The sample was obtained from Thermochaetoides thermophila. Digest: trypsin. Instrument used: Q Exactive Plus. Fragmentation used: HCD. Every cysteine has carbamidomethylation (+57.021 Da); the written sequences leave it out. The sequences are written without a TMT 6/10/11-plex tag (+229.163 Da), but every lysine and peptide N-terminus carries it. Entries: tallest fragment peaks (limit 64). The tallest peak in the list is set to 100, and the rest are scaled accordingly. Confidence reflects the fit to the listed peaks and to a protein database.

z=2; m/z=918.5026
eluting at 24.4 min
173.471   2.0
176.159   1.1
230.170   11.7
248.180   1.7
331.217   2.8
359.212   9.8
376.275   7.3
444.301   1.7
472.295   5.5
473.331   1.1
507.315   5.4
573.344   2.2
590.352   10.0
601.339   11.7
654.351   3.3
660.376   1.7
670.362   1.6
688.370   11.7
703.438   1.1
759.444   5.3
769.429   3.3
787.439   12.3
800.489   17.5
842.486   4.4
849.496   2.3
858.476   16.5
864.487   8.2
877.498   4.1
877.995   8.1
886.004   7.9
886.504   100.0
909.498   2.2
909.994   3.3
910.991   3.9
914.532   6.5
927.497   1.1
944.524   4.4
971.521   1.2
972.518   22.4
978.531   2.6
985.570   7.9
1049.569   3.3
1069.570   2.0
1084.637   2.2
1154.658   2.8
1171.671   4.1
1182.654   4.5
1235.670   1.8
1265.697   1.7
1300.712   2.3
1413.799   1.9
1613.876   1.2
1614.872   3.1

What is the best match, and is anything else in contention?
ELESVANPIM[Oxidation]MK
How sure: very strong, 98%

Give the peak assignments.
{"prec-CH4SO++": 886.504, "b7": 972.518, "y5-CH4SO": 800.489, "b6": 858.476, "b5": 787.439, "tag ion": 230.170, "b3": 601.339, "b4": 688.370, "y3-CH4SO": 590.352, "b1": 359.212, "y5": 864.487, "y7-CH4SO": 985.570, "y1": 376.275, "y6-CH4SO": 914.532, "b2": 472.295, "y2": 507.315, "a5": 759.444, "b9": 1182.654, "a7": 944.524, "y9-CH4SO": 1171.671, "y7": 1049.569, "b5-H2O": 769.429, "y3": 654.351, "prec-NH3++": 909.994, "a1": 331.217, "a9": 1154.658, "y6": 978.531, "y10-CH4SO": 1300.712, "y8-CH4SO": 1084.637, "prec-H2O++": 909.498, "a3": 573.344, "b8": 1069.570, "y11-CH4SO": 1413.799, "y9": 1235.670, "a4": 660.376, "a2": 444.301, "b10-CH4SO": 1265.697, "b4-H2O": 670.362, "y4-CH4SO": 703.438}

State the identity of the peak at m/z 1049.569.
The m/z 1049.569 peak is y7, meaning the last 7 residues (ANPIMMK), charge 1+.

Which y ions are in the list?
y1, y2, y3, y5, y6, y7 and y9.

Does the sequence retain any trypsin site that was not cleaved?
No missed cleavages.